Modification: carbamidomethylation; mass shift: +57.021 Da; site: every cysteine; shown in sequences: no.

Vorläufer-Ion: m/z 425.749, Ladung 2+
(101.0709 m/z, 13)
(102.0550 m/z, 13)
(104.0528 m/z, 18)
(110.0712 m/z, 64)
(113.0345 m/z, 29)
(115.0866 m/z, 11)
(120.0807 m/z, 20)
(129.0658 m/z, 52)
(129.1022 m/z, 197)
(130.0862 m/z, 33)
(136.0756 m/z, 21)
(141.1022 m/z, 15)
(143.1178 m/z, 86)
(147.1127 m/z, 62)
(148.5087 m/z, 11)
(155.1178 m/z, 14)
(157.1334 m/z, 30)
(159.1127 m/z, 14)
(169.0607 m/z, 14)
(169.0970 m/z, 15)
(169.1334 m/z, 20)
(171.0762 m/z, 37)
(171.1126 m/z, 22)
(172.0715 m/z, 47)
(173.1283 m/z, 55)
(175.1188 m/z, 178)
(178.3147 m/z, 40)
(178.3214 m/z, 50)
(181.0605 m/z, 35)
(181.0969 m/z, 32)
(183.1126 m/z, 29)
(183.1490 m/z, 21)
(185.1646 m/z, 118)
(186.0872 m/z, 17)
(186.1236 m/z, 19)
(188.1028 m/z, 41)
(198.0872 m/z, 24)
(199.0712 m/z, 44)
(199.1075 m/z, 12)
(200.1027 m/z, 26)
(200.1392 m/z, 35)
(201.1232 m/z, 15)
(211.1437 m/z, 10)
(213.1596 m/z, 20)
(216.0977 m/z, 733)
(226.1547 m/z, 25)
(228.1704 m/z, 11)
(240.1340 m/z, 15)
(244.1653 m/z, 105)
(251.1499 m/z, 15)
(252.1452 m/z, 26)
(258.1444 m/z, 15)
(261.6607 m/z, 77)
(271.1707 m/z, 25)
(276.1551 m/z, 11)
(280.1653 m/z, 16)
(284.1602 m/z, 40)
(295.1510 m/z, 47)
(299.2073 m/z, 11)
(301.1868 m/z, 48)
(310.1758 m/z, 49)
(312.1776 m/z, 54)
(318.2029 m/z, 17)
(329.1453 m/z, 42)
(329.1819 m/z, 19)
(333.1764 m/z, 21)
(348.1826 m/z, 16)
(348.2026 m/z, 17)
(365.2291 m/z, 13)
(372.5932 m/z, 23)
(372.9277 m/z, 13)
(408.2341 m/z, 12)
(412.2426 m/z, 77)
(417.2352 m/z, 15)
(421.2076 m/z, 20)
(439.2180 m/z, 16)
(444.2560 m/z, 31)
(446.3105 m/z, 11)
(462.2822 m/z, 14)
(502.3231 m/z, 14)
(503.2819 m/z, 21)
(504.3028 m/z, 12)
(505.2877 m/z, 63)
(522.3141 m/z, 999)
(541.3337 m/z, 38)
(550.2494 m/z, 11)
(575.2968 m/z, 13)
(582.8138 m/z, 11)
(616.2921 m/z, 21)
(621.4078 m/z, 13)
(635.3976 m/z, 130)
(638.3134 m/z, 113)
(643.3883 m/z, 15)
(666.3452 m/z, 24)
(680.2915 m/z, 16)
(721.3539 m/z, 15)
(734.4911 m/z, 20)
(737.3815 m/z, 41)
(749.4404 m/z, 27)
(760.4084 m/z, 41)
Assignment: TNIPLHR [very likely]
PTMs: none
Formula: C37H63N13O10
Theoretical neutral mass: 849.4821 Da
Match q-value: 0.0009
Observed mass: 849.483 Da
Residues whose order the peaks leave open: P4-L5
Assignments: 110.07 (imm. H); 175.12 (y1); 183.15 (internal-IP-CO); 188.10 (a2); 198.09 (b2-H2O); 199.07 (b2-NH3); 211.14 (internal-IP); 216.10 (b2); 251.15 (internal-LH); 261.66 (y4^2); 295.15 (y2-NH3); 301.19 (a3); 312.18 (y2); 318.20 (y5^2); 329.18 (b3); 348.20 (internal-PLH); 408.23 (y3-NH3); 417.24 (parent-NH3^2); 504.30 (y4-H2O); 505.29 (y4-NH3); 522.31 (y4); 635.40 (y5); 749.44 (y6)

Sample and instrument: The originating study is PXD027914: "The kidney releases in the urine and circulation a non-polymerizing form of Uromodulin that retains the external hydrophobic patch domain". Protein cleavage by trypsin. The fragmentation method was HCD.